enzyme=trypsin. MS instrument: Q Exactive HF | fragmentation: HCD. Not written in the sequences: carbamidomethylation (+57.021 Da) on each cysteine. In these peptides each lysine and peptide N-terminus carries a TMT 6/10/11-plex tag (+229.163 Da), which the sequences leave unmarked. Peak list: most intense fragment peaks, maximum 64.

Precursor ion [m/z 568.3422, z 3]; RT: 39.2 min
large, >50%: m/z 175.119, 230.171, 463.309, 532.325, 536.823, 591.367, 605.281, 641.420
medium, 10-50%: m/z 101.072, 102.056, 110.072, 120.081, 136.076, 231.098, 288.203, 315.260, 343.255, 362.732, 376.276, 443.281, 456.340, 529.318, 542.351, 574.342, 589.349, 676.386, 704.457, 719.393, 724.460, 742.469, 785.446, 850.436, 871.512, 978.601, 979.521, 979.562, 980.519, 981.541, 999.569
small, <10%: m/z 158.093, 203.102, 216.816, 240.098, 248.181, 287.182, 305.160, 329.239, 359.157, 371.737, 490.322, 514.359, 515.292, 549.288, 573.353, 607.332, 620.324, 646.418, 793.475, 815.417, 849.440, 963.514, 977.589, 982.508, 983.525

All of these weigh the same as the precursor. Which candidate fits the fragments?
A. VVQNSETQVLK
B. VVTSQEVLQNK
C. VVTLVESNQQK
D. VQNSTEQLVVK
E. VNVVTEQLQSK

Candidate E.

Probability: 99%
Interpreted peaks: [(101.07, "imm(Q)"), (102.06, "imm(E)"), (230.17, "intact tag"), (287.18, "y3-H2O++"), (329.24, "b1"), (359.16, "int(TEQ)"), (376.28, "y1"), (443.28, "b2"), (463.31, "y2"), (514.36, "a3"), (542.35, "b3"), (573.35, "y3-H2O"), (574.34, "y3-NH3"), (591.37, "y3"), (641.42, "b4"), (704.46, "y4"), (724.46, "b5-H2O"), (742.47, "b5"), (871.51, "b6"), (999.57, "b7")]